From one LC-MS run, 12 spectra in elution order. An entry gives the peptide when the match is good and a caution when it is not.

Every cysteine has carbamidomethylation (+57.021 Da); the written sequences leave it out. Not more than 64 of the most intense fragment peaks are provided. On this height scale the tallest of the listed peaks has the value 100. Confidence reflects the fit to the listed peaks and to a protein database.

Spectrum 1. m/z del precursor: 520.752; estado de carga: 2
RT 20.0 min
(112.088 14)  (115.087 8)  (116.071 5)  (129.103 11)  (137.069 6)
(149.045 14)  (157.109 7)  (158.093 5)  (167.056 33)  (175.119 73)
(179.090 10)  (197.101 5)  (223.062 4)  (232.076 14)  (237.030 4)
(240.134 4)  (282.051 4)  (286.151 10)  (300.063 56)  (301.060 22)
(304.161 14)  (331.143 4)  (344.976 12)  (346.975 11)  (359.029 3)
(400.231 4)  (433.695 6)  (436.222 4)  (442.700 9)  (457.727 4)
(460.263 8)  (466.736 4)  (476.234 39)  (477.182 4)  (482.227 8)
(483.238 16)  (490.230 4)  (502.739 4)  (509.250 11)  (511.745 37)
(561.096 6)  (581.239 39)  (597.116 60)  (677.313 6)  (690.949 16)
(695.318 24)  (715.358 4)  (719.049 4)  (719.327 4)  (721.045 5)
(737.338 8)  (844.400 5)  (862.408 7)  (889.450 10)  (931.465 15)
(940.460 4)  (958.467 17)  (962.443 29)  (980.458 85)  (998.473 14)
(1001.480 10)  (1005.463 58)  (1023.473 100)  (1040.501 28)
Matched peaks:
m/z 175.119: y1+
m/z 304.161: y2+
m/z 460.263: y3+
m/z 232.076: b2+
m/z 331.143: b3+
m/z 581.239: b5+
m/z 737.338: b6+
m/z 433.695: b7++
m/z 157.109: y1-H2O+
m/z 158.093: y1-NH3+
m/z 286.151: y2-H2O+
m/z 719.327: b6-H2O+
m/z 511.745: parent-H2O++
m/z 112.088: immonium R-NH3
Suggested sequence: ACVLDRER + a sodium ion in place of a proton (+21.982 Da) (site open)
Posterior probability: 0.90
Close rivals: none
Observed mass: 1039.489 Da

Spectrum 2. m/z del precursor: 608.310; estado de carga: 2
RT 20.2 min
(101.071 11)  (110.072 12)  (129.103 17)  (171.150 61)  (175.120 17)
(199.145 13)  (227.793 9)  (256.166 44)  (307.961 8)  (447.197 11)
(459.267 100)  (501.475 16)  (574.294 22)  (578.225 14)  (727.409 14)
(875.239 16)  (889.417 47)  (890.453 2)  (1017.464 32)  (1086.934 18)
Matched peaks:
m/z 175.120: y1+
m/z 459.267: y4+
m/z 574.294: y5+
m/z 889.417: y10+
m/z 1017.464: y12+
m/z 199.145: b2+
m/z 256.166: b3+
m/z 171.150: a2+
Suggested sequence: VVGAGGGGSN[Deamidated]AVNR
Posterior probability: 0.70
Close rivals: VVGAGGGGSNAVN[Deamidated]R [0.15]
Localization is not certain.
Protein match: Cell division protein FtsZ (ftsZ, A0A0B7GQU0)
Observed mass: 1214.605 Da

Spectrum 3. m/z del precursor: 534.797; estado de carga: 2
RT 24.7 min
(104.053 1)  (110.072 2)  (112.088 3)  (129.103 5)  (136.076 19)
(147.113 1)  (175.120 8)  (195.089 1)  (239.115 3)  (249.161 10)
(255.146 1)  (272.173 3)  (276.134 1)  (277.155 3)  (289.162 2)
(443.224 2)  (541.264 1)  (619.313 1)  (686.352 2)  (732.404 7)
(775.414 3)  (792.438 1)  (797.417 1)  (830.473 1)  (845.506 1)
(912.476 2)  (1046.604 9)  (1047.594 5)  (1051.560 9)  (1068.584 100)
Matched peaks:
m/z 175.120: y1+
m/z 272.173: y2+
m/z 792.438: y6+
m/z 277.155: b2+
m/z 541.264: b4+
m/z 797.417: b6+
m/z 255.146: y2-NH3+
m/z 775.414: y6-NH3+
m/z 249.161: a2+
m/z 1068.584: parent+
m/z 112.088: immonium R-NH3
m/z 136.076: immonium Y
Suggested sequence: YILEQKPR with a sodium ion in place of a proton (+21.982 Da); the site is not settled
Posterior probability: 0.70
Close rivals: none
Observed mass: 1067.579 Da

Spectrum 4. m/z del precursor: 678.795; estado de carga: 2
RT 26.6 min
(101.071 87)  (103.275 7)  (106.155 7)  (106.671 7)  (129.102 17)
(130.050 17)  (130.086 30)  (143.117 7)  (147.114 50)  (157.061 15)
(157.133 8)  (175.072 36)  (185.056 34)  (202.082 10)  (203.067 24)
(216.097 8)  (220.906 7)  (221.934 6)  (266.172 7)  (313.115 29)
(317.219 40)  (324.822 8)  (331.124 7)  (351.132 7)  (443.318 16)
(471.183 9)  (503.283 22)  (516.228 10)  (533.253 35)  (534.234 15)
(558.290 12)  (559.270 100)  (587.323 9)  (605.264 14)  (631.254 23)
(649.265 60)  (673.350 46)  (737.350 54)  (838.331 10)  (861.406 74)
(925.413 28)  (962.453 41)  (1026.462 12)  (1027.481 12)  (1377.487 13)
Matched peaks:
m/z 147.114: y1+
m/z 317.219: y3+
m/z 503.283: y5+
m/z 737.350: y7+
m/z 925.413: y9+
m/z 1026.462: y10+
m/z 203.067: b2+
m/z 331.124: b3+
m/z 129.102: y1-H2O+
m/z 130.086: y1-NH3+
m/z 673.350: y7-CH4SO+
m/z 185.056: b2-H2O+
m/z 313.115: b3-H2O+
m/z 471.183: b5-H2O+
m/z 175.072: a2+
m/z 101.071: immonium Q
Suggested sequence: DSQTGMSM[Oxidation]GEGIK
Posterior probability: 0.98
Close rivals: none
Formula: C52H89N15O23S2
Protein match: ATP synthase subunit C (FUT82_06435, A0A0B7GQS0)
Observed mass: 1355.575 Da

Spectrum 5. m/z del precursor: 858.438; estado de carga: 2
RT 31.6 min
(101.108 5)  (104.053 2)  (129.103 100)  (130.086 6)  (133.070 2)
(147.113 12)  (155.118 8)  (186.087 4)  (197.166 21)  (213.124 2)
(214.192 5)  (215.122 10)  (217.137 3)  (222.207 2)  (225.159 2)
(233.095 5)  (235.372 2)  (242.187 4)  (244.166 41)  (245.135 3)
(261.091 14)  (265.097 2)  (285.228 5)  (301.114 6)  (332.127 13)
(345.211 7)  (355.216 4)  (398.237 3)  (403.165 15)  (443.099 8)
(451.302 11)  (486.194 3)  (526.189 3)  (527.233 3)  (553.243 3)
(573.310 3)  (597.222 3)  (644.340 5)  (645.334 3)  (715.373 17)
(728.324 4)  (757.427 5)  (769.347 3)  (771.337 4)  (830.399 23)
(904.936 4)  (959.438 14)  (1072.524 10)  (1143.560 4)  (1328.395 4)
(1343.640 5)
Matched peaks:
m/z 147.113: y1+
m/z 244.166: y2+
m/z 345.211: y3+
m/z 715.373: y7+
m/z 830.399: y8+
m/z 959.438: y9+
m/z 1072.524: y10+
m/z 1143.560: y11+
m/z 1343.640: y13+
m/z 242.187: b2+
m/z 573.310: b5+
m/z 644.340: b6+
m/z 757.427: b7+
m/z 129.103: y1-H2O+
m/z 130.086: y1-NH3+
m/z 398.237: y4-H2O+
m/z 225.159: b2-NH3+
m/z 355.216: b3-H2O+
m/z 101.108: a1+
m/z 214.192: a2+
m/z 301.114: internal-N[Deamidated]GQ
m/z 332.127: internal-MEA
m/z 403.165: internal-MEAA
m/z 104.053: immonium M
Suggested sequence: KIMEAAIEN[Deamidated]GQNATPK
Posterior probability: 0.98
Close rivals: none
Formula: C72H122N20O26S
Protein match: Outer membrane protein beta-barrel domain-containing protein (FUT82_05695, A0AAE6M798)
Observed mass: 1714.861 Da

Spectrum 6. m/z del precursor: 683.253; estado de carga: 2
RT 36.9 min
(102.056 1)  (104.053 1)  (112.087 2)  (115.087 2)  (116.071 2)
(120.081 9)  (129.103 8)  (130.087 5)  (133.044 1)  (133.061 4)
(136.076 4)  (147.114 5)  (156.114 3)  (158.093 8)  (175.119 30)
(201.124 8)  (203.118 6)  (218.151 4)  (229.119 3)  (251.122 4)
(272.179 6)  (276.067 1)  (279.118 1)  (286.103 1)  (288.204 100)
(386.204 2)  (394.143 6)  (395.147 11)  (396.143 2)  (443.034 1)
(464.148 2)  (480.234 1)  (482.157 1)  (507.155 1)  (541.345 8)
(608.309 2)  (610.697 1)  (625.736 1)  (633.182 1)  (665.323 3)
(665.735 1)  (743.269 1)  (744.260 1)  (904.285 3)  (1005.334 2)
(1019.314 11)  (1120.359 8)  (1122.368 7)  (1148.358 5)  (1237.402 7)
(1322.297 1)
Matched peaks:
m/z 147.114: y1+
m/z 218.151: y2+
m/z 608.309: y5+
m/z 625.736: y10++
m/z 276.067: b2+
m/z 1019.314: b8+
m/z 1148.358: b9+
m/z 129.103: y1-H2O+
m/z 130.087: y1-NH3+
m/z 201.124: y2-NH3+
m/z 1120.359: a9+
m/z 102.056: immonium E
m/z 120.081: immonium F
m/z 133.044: immonium C(cam)
Suggested sequence: DCTEVDFNEAK with a calcium ion in place of two protons (+37.947 Da); the site is not settled
Posterior probability: 0.90
Close rivals: none
Observed mass: 1364.491 Da

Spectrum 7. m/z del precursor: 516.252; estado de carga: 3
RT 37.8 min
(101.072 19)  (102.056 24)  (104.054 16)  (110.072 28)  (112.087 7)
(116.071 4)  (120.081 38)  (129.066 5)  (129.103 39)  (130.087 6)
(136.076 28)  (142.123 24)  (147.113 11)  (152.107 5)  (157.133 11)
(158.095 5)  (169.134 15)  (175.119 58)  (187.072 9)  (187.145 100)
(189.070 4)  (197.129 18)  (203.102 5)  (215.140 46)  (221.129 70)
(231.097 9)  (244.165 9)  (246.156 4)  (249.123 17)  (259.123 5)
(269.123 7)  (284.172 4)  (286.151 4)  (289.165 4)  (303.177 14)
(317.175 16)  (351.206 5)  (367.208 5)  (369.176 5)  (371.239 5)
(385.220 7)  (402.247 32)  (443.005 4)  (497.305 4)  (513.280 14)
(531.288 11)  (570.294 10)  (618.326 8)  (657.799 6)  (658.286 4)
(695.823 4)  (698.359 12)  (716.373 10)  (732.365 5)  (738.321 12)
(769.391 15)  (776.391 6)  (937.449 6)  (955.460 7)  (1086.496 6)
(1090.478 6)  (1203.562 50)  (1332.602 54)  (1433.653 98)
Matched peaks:
m/z 175.119: y1+
m/z 303.177: y2+
m/z 402.247: y3+
m/z 531.288: y4+
m/z 618.326: y5+
m/z 776.391: y7+
m/z 1090.478: y9+
m/z 1203.562: y10+
m/z 1332.602: y11+
m/z 1433.653: y12+
m/z 215.140: b2+
m/z 158.095: y1-NH3+
m/z 286.151: y2-NH3+
m/z 385.220: y3-NH3+
m/z 513.280: y4-H2O+
m/z 657.799: y11-H2O++
m/z 658.286: y11-NH3++
m/z 197.129: b2-H2O+
m/z 187.145: a2+
m/z 203.102: internal-TE-CO
m/z 231.097: internal-TE
m/z 101.072: immonium Q
m/z 102.056: immonium E
m/z 112.087: immonium R-NH3
m/z 136.076: immonium Y
Suggested sequence: ITEIYEGTSEVQR plus a sodium ion in place of a proton (+21.982 Da), site not determined
Posterior probability: 0.90
Close rivals: none
Observed mass: 1545.734 Da

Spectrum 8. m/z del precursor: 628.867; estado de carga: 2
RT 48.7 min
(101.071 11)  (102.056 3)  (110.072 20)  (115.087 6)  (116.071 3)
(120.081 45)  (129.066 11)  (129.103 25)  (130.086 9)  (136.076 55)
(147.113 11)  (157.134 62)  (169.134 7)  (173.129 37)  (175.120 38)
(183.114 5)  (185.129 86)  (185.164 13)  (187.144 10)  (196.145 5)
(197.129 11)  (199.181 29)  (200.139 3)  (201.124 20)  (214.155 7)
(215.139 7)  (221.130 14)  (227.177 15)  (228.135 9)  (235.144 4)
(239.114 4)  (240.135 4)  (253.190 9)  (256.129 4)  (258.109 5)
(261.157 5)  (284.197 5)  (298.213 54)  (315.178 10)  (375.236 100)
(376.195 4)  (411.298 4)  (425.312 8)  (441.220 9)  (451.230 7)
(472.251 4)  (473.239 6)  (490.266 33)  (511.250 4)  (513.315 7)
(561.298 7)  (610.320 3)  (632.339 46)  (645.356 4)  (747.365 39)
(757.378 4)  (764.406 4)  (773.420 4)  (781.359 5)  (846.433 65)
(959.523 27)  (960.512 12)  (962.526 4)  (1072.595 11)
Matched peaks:
m/z 175.120: y1+
m/z 375.236: y3+
m/z 490.266: y4+
m/z 561.298: y5+
m/z 632.339: y6+
m/z 747.365: y7+
m/z 846.433: y8+
m/z 959.523: y9+
m/z 1072.595: y10+
m/z 185.129: b2+
m/z 298.213: b3+
m/z 411.298: b4+
m/z 472.251: y4-H2O+
m/z 473.239: y4-NH3+
m/z 157.134: a2+
m/z 173.129: internal-TV-CO
m/z 183.114: internal-TV-H2O
m/z 199.181: internal-II-CO
m/z 201.124: internal-TV
m/z 227.177: internal-II
m/z 258.109: internal-DAA
Suggested sequence: AIIIVDAAN[Deamidated]TVR
Posterior probability: 0.99
Close rivals: none
Formula: C55H97N15O18
Observed mass: 1255.719 Da

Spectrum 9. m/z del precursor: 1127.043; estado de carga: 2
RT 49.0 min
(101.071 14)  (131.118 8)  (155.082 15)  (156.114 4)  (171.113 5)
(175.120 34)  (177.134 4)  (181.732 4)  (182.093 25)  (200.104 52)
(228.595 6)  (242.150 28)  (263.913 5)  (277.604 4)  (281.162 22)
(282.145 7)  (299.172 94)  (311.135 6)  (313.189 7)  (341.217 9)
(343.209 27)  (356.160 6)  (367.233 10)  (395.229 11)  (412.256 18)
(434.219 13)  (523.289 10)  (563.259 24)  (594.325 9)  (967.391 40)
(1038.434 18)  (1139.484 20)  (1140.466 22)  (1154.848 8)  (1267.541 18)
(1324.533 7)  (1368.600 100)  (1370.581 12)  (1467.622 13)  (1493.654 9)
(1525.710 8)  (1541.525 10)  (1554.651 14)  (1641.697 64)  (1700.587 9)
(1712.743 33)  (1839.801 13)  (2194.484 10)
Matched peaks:
m/z 175.120: y1+
m/z 434.219: y3+
m/z 563.259: y4+
m/z 967.391: y8+
m/z 1038.434: y9+
m/z 1139.484: y10+
m/z 1267.541: y11+
m/z 1368.600: y12+
m/z 1712.743: y16+
m/z 200.104: b2+
m/z 299.172: b3+
m/z 412.256: b4+
m/z 182.093: b2-H2O+
m/z 281.162: b3-H2O+
m/z 282.145: b3-NH3+
m/z 395.229: b4-NH3+
m/z 523.289: b5-NH3+
m/z 594.325: b6-NH3+
m/z 101.071: a1+
m/z 171.113: internal-AV
m/z 242.150: internal-LQ
m/z 313.189: internal-LQA
m/z 341.217: internal-VLQ
Suggested sequence: QAVLQASSVTQTAGSMEQ[Deamidated]MQR isolated at M+1
Posterior probability: 0.80
Close rivals: none
Observed mass: 2252.071 Da (M+1 peak)

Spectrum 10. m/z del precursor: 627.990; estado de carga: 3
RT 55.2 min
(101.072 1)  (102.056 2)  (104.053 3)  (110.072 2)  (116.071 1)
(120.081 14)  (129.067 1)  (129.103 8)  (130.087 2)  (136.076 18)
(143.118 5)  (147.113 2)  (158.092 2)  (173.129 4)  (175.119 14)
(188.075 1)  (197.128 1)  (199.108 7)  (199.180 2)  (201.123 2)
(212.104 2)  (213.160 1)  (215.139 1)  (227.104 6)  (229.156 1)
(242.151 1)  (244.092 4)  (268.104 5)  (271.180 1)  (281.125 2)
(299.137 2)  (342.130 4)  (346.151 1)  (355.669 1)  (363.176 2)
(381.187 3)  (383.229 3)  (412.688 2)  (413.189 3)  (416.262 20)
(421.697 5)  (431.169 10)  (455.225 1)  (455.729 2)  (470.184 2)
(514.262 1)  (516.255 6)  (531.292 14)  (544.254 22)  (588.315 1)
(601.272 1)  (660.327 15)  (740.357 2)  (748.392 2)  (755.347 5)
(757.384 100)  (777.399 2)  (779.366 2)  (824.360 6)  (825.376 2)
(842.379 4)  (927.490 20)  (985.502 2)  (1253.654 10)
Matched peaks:
m/z 175.119: y1+
m/z 416.262: y3+
m/z 531.292: y4+
m/z 660.327: y5+
m/z 757.384: y6+
m/z 927.490: y8+
m/z 431.169: b4+
m/z 544.254: b5+
m/z 755.347: b7+
m/z 842.379: b8+
m/z 421.697: b8++
m/z 158.092: y1-NH3+
m/z 271.180: y2-NH3+
m/z 514.262: y4-NH3+
m/z 740.357: y6-NH3+
m/z 455.729: y8-NH3++
m/z 824.360: b8-H2O+
m/z 412.688: b8-H2O++
m/z 516.255: a5+
m/z 173.129: internal-SI-CO
m/z 199.108: internal-PE-CO
m/z 201.123: internal-SI
m/z 212.104: internal-PN
m/z 227.104: internal-PE
m/z 242.151: internal-QL
m/z 244.092: internal-DQ
m/z 268.104: internal-GGH[Oxidation]
m/z 281.125: internal-PNS-H2O
m/z 299.137: internal-PNS
m/z 342.130: internal-PED
m/z 381.187: internal-GGH[Oxidation]L
m/z 101.072: immonium Q
m/z 102.056: immonium E
m/z 110.072: immonium H
m/z 136.076: immonium Y
Suggested sequence: YGGH[Oxidation]LPNSIGIPEDQLR
Posterior probability: 0.70
Close rivals: none
Observed mass: 1880.948 Da

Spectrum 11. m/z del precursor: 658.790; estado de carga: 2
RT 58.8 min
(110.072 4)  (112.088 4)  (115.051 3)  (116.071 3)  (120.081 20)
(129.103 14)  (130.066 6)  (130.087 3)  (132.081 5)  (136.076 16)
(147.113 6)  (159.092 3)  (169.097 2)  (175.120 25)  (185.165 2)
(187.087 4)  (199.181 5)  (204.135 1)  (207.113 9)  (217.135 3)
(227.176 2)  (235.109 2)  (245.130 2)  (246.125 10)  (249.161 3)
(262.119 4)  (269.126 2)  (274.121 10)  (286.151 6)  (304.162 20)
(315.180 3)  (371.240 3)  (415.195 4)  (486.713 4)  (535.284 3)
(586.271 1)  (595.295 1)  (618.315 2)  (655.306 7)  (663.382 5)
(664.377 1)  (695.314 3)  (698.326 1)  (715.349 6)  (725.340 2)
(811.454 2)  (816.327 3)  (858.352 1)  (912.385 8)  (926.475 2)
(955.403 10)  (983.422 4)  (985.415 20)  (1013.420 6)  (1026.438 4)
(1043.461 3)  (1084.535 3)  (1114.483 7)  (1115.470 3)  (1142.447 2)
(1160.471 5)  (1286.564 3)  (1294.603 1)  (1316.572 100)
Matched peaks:
m/z 175.120: y1+
m/z 304.162: y2+
m/z 486.713: y8++
m/z 1043.461: y9+
m/z 274.121: b2+
m/z 1013.420: b9+
m/z 286.151: y2-H2O+
m/z 858.352: y7-NH3+
m/z 955.403: y8-NH3+
m/z 1026.438: y9-NH3+
m/z 246.125: a2+
m/z 1316.572: parent+
m/z 112.088: immonium R-NH3
m/z 120.081: immonium F
m/z 159.092: immonium W
Suggested sequence: SWAPFAAMEER + a sodium ion in place of a proton (+21.982 Da) (site open)
Posterior probability: 0.30
Close rivals: none
Observed mass: 1315.565 Da

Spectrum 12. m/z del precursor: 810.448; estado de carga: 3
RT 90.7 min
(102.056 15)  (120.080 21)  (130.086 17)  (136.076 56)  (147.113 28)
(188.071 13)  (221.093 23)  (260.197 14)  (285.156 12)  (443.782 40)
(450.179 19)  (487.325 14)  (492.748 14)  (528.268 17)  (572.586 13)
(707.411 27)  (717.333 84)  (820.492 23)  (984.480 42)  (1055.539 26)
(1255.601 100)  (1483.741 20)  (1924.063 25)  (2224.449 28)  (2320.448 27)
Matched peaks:
m/z 147.113: y1+
m/z 260.197: y2+
m/z 487.325: y4+
m/z 707.411: y6+
m/z 820.492: y7+
m/z 450.179: b5+
m/z 717.333: b8+
m/z 984.480: b11+
m/z 492.748: b11++
m/z 1055.539: b12+
m/z 528.268: b12++
m/z 1255.601: b14+
m/z 130.086: y1-NH3+
m/z 221.093: internal-YG
m/z 285.156: internal-GNI
m/z 102.056: immonium E
m/z 136.076: immonium Y
Suggested sequence: AN[Ammonia-loss]SGHPGLPLGAAELAAVLYGNILK
Posterior probability: 0.35
Close rivals: none
Observed mass: 2428.322 Da

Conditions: The sample: material: cell pellet. The digest was prepared with trypsin. The mass spectrometer used for acquisition was Q Exactive.